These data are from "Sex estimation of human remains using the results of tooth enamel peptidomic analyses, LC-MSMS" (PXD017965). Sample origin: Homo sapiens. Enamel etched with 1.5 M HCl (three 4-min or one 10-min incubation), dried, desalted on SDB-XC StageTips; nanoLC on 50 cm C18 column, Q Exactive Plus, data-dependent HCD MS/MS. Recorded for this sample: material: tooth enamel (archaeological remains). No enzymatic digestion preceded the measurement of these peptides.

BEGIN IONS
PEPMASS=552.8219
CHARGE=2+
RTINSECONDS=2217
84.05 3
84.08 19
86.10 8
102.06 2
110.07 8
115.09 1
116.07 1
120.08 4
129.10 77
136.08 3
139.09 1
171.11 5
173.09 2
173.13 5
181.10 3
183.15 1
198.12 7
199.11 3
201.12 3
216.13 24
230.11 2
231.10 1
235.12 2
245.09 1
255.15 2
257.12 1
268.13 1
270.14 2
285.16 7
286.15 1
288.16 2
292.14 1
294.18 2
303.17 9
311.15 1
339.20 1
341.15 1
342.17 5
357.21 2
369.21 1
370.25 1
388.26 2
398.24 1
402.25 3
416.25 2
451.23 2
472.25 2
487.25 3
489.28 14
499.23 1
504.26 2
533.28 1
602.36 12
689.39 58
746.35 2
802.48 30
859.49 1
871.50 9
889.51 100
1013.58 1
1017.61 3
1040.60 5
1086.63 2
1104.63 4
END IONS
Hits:
* SKSISISVARG [99%]
Modified residues: none | Monoisotopic mass: 1103.6299 Da | Cleavages seen: 7 of 10 | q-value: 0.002 | Protein: Keratin, type II cytoskeletal 1 (KRT1, P04264) | Residues: 73-83 | Protein's organism: Homo sapiens
Fragment annotation:
402.25,y4
489.28,y5
602.36,y6
689.39,y7
889.51,y9
1017.61,y10
216.13,b2
303.17,b3
416.25,b4
286.15,y3-NH3
472.25,y5-NH3
871.50,y9-H2O
198.12,b2-H2O
199.11,b2-NH3
285.16,b3-H2O
398.24,b4-H2O
388.26,a4
171.11,internal VA
173.13,internal SI-CO
201.12,internal SI
270.14,internal SIS-H2O
288.16,internal SIS
84.08,K-NH3 immonium
86.10,L/I immonium